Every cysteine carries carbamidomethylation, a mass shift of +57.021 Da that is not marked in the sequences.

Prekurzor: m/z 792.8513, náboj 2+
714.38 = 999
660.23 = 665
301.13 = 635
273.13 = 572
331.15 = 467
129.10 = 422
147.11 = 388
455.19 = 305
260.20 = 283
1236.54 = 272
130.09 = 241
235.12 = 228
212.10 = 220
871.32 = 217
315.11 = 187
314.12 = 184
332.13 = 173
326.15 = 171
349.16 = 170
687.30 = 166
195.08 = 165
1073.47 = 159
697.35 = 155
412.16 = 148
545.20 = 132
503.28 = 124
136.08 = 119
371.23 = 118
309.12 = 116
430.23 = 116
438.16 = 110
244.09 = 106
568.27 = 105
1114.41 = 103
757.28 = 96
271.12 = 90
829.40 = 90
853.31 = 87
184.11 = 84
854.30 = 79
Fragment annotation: y1 +K 147.11 | y2 +L 260.20 | y4 +NE 503.28 | y6 +PN 714.38 | y7 +D 829.40 | y9 +ED 1073.47 | y10 +Y 1236.54 | y11^2+ +H 687.30 | b2 +NP 212.10 | b3 +H 349.16 | b7 871.32 | y1-H2O 129.10 | y1-NH3 130.09 | y3-H2O 371.23 | y6-NH3 697.35 | b2-NH3 195.08 | b3-H2O 331.15 | b3-NH3 332.13 | b7-H2O 853.31 | b7-NH3 854.30 | a2 184.11 | internal-PH 235.12 | internal-NE 244.09 | internal-HY-CO 273.13 | internal-HY 301.13 | internal-PNN 326.15 | internal-PNNE 455.19 | internal-HYED 545.20 | internal-PNNEL 568.27 | internal-PHYEDD 757.28 | Y immonium 136.08
Ranked matches:
1. NPHYEDDPNNELK (0.99)
Molecular formula: C67H97N19O26; Theoretical neutral mass: 1583.6852 Da; Share of listed intensity explained: 81%; Bond coverage: 8 of 12; Taxon: Treponema denticola; Measured neutral mass: 1583.688 Da

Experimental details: Sample organism: Treponema denticola ATCC 35405. The sample: strain: ATCC 35405. The protein sample was treated with trypsin for digestion. Which instrument and fragmentation? Q Exactive and HCD.